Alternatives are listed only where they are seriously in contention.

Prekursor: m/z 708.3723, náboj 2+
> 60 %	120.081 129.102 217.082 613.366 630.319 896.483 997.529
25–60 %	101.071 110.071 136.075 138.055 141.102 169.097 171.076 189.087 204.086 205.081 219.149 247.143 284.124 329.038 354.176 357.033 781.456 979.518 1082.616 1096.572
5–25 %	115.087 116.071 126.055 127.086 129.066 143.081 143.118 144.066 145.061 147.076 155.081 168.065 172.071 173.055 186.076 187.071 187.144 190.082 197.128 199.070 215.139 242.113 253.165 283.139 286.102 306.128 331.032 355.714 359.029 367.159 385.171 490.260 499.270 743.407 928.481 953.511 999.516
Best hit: LRLTEPADTITDA 0.99
Chemical formula: C60H102N16O23; Calculated mass: 1414.7304 Da; Matched intensity: 24%; Bonds covered: 7 of 12; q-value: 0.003; From protein: Kallikrein-1 (KLK1, P06870); Residues: 124-136; Protein's organism: Homo sapiens; Measured neutral mass: 1414.730 Da; Residues the ladder does not order: L1-E5, D12-A13
Identified fragments: 187.071 -> y2-H2O, 205.081 -> y2, 253.165 -> b2-NH3, 284.124 -> PAD internal, 306.128 -> y3, 355.714 -> b6^2+, 385.171 -> PADT internal, 490.260 -> b9-H2O^2+, 499.270 -> b9^2+, 613.366 -> b5, 781.456 -> b7, 896.483 -> b8, 979.518 -> b9-H2O, 997.529 -> b9

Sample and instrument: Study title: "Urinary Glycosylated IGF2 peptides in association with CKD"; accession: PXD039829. Origin (species): Homo sapiens. Conditions of this sample: material: urine; method: CE-MS/MS, Orbitrap Velos, positive mode, HCD. Protease digestion: not performed.